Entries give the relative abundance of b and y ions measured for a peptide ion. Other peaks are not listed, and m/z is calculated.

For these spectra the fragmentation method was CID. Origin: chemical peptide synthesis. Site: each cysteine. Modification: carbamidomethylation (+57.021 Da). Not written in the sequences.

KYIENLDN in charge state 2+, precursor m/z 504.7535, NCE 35
248.0877	27	y2
292.1656	8	b2
361.1718	17	y3
381.2133	3	b6^2
405.2496	50	b3
438.7267	16	b7^2
475.2147	33	y4
534.2922	37	b4
604.2573	36	y5
648.3351	19	b5
717.3414	8	y6
761.4192	61	b6
876.4462	100	b7
880.4047	1	y7

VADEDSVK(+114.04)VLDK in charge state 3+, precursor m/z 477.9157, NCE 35
147.1128	1	y1
171.1128	5	b2
262.1397	8	y2
286.1397	1	b3
358.7187	7	y5^2
375.2238	6	y3
408.2529	4	y6^2
415.1823	1	b4
451.7689	5	y7^2
509.2824	2	y8^2
529.2617	1	b9^2
530.2093	3	b5
573.8037	7	y9^2
585.8037	1	b10^2
617.2413	4	b6
631.3171	100	y10^2
643.3171	5	b11^2
666.8357	32	y11^2
716.3098	10	b7

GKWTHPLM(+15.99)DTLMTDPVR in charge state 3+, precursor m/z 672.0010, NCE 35
237.1290	1	b4^2
243.6372	3	y4^2
274.1874	2	y2
294.1610	1	y5^2
305.6584	1	b5^2
354.1848	2	b6^2
359.6812	7	y6^2
371.2401	34	y3
372.2030	10	b3
410.7269	4	b7^2
466.7471	3	y8^2
473.2507	9	b4
484.2446	7	b8^2
486.2671	11	y4
524.2606	9	y9^2
541.7581	25	b9^2
587.3148	35	y5
592.2819	26	b10^2
597.7783	16	y10^2
610.3096	30	b5
648.8239	51	b11^2
654.3203	100	y11^2
702.8467	42	y12^2
707.3624	2	b6
714.3441	30	b12^2
718.3552	44	y6
764.8680	11	b13^2
771.3762	8	y13^2
820.4464	11	b7
821.9000	4	y14^2
822.3815	43	b14^2
831.4393	18	y7
914.9396	21	y15^2
920.4420	10	b16^2
932.4870	7	y8
967.4818	3	b8
978.9871	2	y16^2
1047.5139	6	y9
1082.5088	6	b9
1194.5493	2	y10
1296.6405	2	b11

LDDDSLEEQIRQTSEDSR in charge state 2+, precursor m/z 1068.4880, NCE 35
377.1779	3	y3
459.1722	1	b4
546.2042	1	b5
593.2526	3	y5
610.3049	7	y10^2
674.8262	14	y11^2
694.3002	5	y6
739.3475	1	y12^2
788.3309	2	b7
795.8895	2	y13^2
815.8814	3	b14^2
822.3588	5	y7
839.4056	100	y14^2
896.9190	65	y15^2
917.3735	1	b8
937.9161	2	b16^2
954.4325	87	y16^2
978.4599	1	y8
981.4322	2	b17^2
1011.9460	2	y17^2
1045.4320	1	b9
1219.6025	2	y10
1314.6172	5	b11
1348.6451	2	y11
1442.6758	2	b12
1543.7235	3	b13
1630.7555	1	b14
1759.7981	5	b15
1874.8251	38	b16
1961.8571	2	b17

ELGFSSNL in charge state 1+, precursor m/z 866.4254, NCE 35
300.1554	12	b3
333.1768	7	y3
420.2089	42	y4
447.2238	67	b4
534.2559	23	b5
567.2773	86	y5
621.2878	21	b6
624.2988	86	y6
735.3308	100	b7

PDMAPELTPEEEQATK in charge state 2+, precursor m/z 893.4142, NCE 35
344.1275	10	b3
415.1646	18	b4
447.2562	2	y4
466.2220	2	y8^2
512.2173	3	b5
516.7458	3	y9^2
573.2878	1	y10^2
576.2988	4	y5
637.8091	6	y11^2
641.2599	3	b6
686.3356	16	y12^2
705.3414	6	y6
721.8541	8	y13^2
754.3440	17	b7
787.3743	2	y14^2
834.3840	4	y7
844.8878	2	y15^2
855.3917	29	b8
931.4367	66	y8
1032.4844	35	y9
1081.4871	3	b10
1145.5685	10	y10
1210.5297	2	b11
1274.6111	4	y11
1339.5723	3	b12
1371.6638	100	y12
1442.7009	8	y13
1538.6680	1	b14
1573.7415	2	y14
1639.7156	2	b15

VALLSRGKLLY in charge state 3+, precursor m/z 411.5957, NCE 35
171.1128	7	b2
531.8372	100	y9^2
567.3557	56	y10^2

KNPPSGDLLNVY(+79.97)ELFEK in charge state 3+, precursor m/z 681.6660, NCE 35
212.1155	2	y3^2
219.1290	2	b4^2
243.1452	22	b2
262.6450	3	b5^2
276.1554	5	y2
291.1557	2	b6^2
333.1789	5	y5^2
340.1979	4	b3
405.2112	3	b8^2
423.2238	23	y3
437.2507	4	b4
454.6937	4	y6^2
461.7533	26	b9^2
504.2279	25	y7^2
518.7747	22	b10^2
524.2827	4	b5
536.3079	10	y4
561.2494	68	y8^2
568.3090	100	b11^2
581.3042	16	b6
617.7914	26	y9^2
665.3505	56	y5
674.3334	12	y10^2
689.8238	7	b12^2
696.3311	12	b7
754.3451	10	b13^2
760.3577	3	y12^2
803.8737	5	y13^2
809.4152	25	b8
810.8871	17	b14^2
852.4000	4	y14^2
884.4213	13	b15^2
900.9264	59	y15^2
908.3801	95	y6
922.4993	42	b9
948.9426	35	b16^2
957.9479	6	y16^2
1007.4485	31	y7
1036.5422	12	b10
1121.4915	29	y8
1135.6106	6	b11
1234.5756	2	y9
1378.6403	2	b12

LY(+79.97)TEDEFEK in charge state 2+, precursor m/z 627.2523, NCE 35
276.1554	4	y2
276.6368	2	y4^2
357.1210	40	b2
398.6716	1	y6^2
423.2238	10	y3
458.1687	10	b3
552.2664	19	y4
570.7103	2	y8^2
587.2112	14	b4
667.2933	16	y5
702.2382	11	b5
796.3359	22	y6
831.2808	6	b6
897.3836	100	y7
978.3492	3	b7
1107.3918	6	b8
1140.4133	16	y8